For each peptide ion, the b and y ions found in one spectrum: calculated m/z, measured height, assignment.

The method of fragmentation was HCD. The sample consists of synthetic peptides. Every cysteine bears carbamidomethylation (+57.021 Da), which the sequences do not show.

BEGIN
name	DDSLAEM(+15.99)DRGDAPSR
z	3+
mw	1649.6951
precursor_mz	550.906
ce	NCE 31
(175.119, 3) y1+
(231.061, 23) b2+
(262.151, 1) y2+
(318.093, 17) b3+
(359.204, 2) y3+
(379.699, 5) y7++
(430.241, 17) y4+
(431.177, 2) b4+
(437.212, 3) y8++
(502.214, 2) b5+
(510.730, 7) y9++
(545.268, 2) y5+
(575.251, 32) y10++
(610.770, 100) y11++
(667.312, 29) y12++
(710.828, 35) y13++
(758.390, 1) y7+
(768.341, 2) y14++
END

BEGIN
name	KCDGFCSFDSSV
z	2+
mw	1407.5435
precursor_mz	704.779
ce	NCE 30
(118.086, 31) y1+
(205.118, 100) y2+
(289.133, 18) b2+
(292.150, 13) y3+
(404.160, 20) b3+
(559.208, 11) b9++
(608.250, 45) b5+
(768.280, 49) b6+
(855.312, 60) b7+
(1002.381, 40) b8+
(1117.408, 62) b9+
(1204.440, 28) b10+
(1291.472, 14) b11+
END

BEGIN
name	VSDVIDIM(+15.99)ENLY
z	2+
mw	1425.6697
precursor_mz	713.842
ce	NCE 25
(182.081, 100) y1+
(187.108, 25) b2+
(295.165, 35) y2+
(302.135, 67) b3+
(401.203, 70) b4+
(514.287, 56) b5+
(629.314, 48) b6+
(685.286, 37) y5+
(742.398, 31) b7+
(889.434, 13) b8+
(1018.476, 10) b9+
(1026.481, 14) y8+
(1132.519, 66) b10+
(1245.603, 30) b11+
END

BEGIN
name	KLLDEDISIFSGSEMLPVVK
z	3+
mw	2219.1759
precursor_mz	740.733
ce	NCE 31
(147.113, 20) y1+
(173.128, 6) y3++
(246.181, 18) y2+
(442.302, 100) y4+
(457.745, 10) b8++
(523.781, 4) y10++
(555.386, 25) y5+
(587.821, 6) b10++
(599.340, 6) b5+
(686.427, 43) y6+
(714.367, 17) b6+
(815.470, 29) y7+
(827.451, 20) b7+
(902.502, 28) y8+
(914.483, 50) b8+
(959.523, 62) y9+
(1027.567, 75) b9+
(1046.548, 58) y19++
(1046.555, 58) y10+
(1174.635, 20) b10+
(1193.623, 23) y11+
END

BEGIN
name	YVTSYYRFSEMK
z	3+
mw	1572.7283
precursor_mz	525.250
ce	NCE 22
(147.113, 1) y1+
(263.139, 14) b2+
(278.153, 3) y2+
(364.187, 1) b3+
(399.202, 1) y6++
(407.196, 1) y3+
(480.734, 1) y7++
(494.228, 1) y4+
(562.266, 2) y8++
(605.782, 6) y9++
(641.296, 1) y5+
(648.798, 1) b10++
(656.306, 100) y10++
(705.840, 10) y11++
(797.397, 1) y6+
(1123.524, 1) y8+
END